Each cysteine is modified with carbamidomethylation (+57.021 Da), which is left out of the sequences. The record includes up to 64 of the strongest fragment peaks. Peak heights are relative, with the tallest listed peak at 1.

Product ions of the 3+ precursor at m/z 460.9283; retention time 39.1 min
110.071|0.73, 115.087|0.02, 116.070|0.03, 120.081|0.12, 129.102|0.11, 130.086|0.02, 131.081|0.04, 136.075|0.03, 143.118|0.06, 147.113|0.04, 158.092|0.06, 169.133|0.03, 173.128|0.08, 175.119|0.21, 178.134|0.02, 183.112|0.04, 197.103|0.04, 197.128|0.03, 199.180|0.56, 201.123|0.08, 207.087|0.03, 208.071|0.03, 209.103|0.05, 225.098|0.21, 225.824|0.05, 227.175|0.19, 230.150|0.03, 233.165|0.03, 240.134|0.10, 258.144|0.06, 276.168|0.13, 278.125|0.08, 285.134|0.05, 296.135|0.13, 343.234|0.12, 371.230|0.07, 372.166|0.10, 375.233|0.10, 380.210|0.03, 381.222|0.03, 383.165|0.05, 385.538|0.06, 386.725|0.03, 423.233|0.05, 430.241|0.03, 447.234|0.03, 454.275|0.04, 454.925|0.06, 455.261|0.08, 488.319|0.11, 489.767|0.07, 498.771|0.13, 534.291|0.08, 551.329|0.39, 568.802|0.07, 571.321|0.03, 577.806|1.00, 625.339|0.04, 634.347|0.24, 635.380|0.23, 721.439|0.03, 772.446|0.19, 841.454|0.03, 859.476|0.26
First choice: LLSAHSHFISLR (confidence 99%)
Modifications: none; Elemental formula: C63H101N19O16; Share of listed intensity explained: 78%; Bonds covered: 10 of 11; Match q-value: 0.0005; Protein: AT-rich interactive domain-containing protein 2 (ARID2, Q68CP9); Protein positions: 317-328; Organism: Homo sapiens; Measured neutral mass: 1379.763 Da; Specificity: one end was not made by the enzyme; Residues the ladder does not order: S10-L11
Peak labels:
175.12: y1
375.23: y3
488.32: y4
635.38: y5
772.45: y6
386.73: y6^2
859.48: y7
430.24: y7^2
498.77: y8^2
534.29: y9^2
577.81: y10^2
385.54: y10^3
634.35: y11^2
423.23: y11^3
227.18: b2
447.23: b8^2
158.09: y1-NH3
489.77: y8-H2O^2
568.80: y10-H2O^2
625.34: y11-H2O^2
199.18: a2
454.93: p-H2O^3
173.13: int(LS-CO)
183.11: int(LS-H2O)
197.10: int(HS-CO)
201.12: int(LS)
207.09: int(HS-H2O)
209.10: int(AH)
225.10: int(HS)
278.13: int(SAH-H2O)
285.13: int(HF)
296.14: int(SAH)
372.17: int(SHF)
383.17: int(SAHS)
110.07: Imm-H
120.08: Imm-F
455.26: p-H2O^3 iso1

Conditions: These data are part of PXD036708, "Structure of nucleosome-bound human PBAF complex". The sample was taken from Homo sapiens. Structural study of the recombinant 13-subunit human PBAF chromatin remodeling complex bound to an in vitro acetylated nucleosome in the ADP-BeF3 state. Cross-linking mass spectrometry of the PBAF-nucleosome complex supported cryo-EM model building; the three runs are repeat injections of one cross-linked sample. PBAF (expressed in Expi293F cells) mixed 1:1 with acetylated nucleosome plus ADP-BeF3, cross-linked with DSS, acetone precipitated, reduced, alkylated, trypsin digested, C18 desalted; EASY-nLC, Q Exactive DDA, pLink2 analysis. Experimental condition: strain: Expi293F; material: purified recombinant PBAF complex bound to acetylated nucleosome; treatment: DSS cross-linking with ADP-BeF3. Peptides were generated by digestion with trypsin. Mass spectrometer Q Exactive, fragmentation HCD.